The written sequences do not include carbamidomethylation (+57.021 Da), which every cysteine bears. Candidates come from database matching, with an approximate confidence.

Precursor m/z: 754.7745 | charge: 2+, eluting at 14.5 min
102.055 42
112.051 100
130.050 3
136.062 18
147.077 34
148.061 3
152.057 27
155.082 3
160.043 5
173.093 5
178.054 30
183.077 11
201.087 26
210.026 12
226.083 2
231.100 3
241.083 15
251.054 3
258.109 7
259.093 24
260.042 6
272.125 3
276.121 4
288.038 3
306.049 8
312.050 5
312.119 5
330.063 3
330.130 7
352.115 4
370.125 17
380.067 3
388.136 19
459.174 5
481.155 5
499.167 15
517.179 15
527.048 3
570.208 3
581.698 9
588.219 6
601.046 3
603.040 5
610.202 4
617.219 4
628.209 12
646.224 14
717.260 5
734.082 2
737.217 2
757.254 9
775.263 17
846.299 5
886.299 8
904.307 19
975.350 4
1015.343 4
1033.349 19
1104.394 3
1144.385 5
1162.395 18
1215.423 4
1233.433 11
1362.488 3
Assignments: y2 +AG at 147.077; y3 +E at 276.121; b2 +EE at 259.093; b3 +E at 388.136; b4 +E at 517.179; b5 +E at 646.224; b6 +E at 775.263; b7 +E at 904.307; b8 +E at 1033.349; b9 +E at 1162.395; b10 +A at 1233.433; y3-H2O at 258.109; b2-H2O at 241.083; b3-H2O at 370.125; b4-H2O at 499.167; b5-H2O at 628.209; b6-H2O at 757.254; b7-H2O at 886.299; b8-H2O at 1015.343; b9-H2O at 1144.385; b10-H2O at 1215.423; a1 at 102.055; a2 at 231.100; internal EA-CO at 173.093; internal EA-H2O at 183.077; internal EA at 201.087; internal AEA at 272.125; internal EEA-H2O at 312.119; internal EEA at 330.130; internal EEEA at 459.174
Candidates, best first:
1. EEEEEEEEEAEAG | 99%
Modifications: none; Calculated mass: 1507.5322 Da; Mass error: +1.5 ppm; Share of listed intensity explained: 56%; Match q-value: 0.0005; Source protein: Chromogranin-A (CHGA, P10645); Residues: 228-240; Neutral mass: 1507.534 Da; Peptide ends: one end was not made by the enzyme

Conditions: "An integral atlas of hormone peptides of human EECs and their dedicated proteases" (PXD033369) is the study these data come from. Species of origin: Homo sapiens. Experimental condition: genotype: PCSK2 knockout. The protease used was trypsin. Instrument | Orbitrap Exploris 480.